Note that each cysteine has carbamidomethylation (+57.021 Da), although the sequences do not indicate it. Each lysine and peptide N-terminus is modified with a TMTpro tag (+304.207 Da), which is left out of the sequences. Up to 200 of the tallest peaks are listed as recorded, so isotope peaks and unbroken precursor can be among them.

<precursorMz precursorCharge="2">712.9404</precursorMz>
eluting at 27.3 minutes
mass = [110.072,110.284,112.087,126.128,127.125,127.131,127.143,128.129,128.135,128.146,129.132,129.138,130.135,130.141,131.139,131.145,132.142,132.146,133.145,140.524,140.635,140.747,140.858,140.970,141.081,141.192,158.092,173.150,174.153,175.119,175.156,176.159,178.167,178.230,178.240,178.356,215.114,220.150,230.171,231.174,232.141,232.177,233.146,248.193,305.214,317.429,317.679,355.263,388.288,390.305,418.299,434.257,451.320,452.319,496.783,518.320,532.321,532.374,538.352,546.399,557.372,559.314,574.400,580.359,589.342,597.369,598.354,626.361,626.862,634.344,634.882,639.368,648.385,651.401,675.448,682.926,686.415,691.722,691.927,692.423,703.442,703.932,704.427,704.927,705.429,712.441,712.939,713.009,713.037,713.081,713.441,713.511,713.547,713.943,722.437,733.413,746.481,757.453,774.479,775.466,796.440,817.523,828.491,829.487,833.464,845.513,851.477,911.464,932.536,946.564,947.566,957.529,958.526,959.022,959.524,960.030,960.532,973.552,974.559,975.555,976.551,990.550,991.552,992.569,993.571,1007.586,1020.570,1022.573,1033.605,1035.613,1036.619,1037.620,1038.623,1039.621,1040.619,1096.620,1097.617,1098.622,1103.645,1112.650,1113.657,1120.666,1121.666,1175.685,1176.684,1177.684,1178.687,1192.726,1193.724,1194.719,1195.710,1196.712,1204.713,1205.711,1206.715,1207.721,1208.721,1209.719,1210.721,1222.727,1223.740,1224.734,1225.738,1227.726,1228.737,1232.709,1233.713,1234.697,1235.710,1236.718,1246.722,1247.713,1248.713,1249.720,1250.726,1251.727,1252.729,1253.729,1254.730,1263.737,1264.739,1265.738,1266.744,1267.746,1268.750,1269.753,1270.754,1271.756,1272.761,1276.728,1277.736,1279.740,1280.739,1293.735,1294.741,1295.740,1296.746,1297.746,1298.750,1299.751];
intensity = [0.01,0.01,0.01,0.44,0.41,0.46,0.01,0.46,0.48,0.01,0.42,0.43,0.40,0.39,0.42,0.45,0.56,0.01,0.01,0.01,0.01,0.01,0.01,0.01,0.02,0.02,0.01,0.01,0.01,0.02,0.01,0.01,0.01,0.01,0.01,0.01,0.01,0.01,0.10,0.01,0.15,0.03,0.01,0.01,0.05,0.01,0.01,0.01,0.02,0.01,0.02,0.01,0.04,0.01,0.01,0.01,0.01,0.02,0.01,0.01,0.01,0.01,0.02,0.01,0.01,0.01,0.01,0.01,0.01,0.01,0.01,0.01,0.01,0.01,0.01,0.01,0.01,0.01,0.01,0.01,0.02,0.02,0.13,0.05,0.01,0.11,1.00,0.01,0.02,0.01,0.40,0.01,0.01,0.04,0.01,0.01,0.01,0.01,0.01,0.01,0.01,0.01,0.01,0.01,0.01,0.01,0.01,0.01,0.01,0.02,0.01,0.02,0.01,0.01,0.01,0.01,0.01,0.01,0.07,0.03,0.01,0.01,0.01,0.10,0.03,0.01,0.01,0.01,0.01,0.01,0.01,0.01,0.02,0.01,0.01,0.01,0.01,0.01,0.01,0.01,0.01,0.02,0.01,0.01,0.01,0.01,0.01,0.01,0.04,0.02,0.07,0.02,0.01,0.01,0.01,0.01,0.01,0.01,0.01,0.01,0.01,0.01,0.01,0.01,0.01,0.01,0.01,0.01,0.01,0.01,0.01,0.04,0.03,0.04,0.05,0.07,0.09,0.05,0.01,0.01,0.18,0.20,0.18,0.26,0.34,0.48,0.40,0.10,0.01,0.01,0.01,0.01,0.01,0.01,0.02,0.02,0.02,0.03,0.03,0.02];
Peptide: LREAAEK
Match probability: 0.90
Modifications: only the fixed ones; Elemental formula: C50[13C]14H111N13[15N]4O18; Theoretical neutral mass: 1423.8644 Da; Explained intensity: 61%; Bond coverage: 6 of 6; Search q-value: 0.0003; Measured neutral mass: 1423.866 Da; Stretches of unproven order: none
Ion assignments: precursor++ (712.94); reporter (132.14); reporter (128.14); reporter (127.13); reporter (128.13); reporter (131.15); reporter (126.13); reporter (129.14); reporter (129.13); reporter (131.14); reporter (127.13); reporter (130.14); reporter (130.14); precursor-NH3++ (704.43); b6+ (974.56); intact tag (305.21); precursor-NH3++ isotope (704.93); y1+ (451.32); b6+ isotope (975.56); precursor-H2O++ (703.93); b2+ (574.40); a6+ (946.56); b1+ (418.30); b3+ (703.44); b6-NH3+ (957.53); y4+ (722.44); a3+ (675.45); b6-NH3+ isotope (958.53); reporter (132.15); b4-NH3+ (757.45); b5-NH3+ (828.49); y5+ (851.48); b3-NH3+ (686.42); b6-NH3+ 2nd isotope (959.52); reporter (133.15); b5+ (845.51); b2-NH3+ (557.37); b4+ (774.48); y6-NH3+ (990.55); y2+ (580.36); a1+ (390.31); a5+ (817.52); y3+ (651.40); y6-NH3+ isotope (991.55); precursor-NH3++ 2nd isotope (705.43); a6+ isotope (947.57); y5-H2O+ (833.46); immonium R-NH3 (112.09); a4+ (746.48); y6+ (1007.59); b6+ 2nd isotope (976.55); a2+ (546.40); b6-NH3+ 3rd isotope (960.53); y1+ isotope (452.32)

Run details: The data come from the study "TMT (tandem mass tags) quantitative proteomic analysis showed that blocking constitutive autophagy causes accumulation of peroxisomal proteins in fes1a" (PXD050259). Sample species: Arabidopsis thaliana. Recorded for this sample: material: seedlings; medium: MS solid medium. The digestion used trypsin. The instrument was Q Exactive HF, and the fragmentation method was HCD.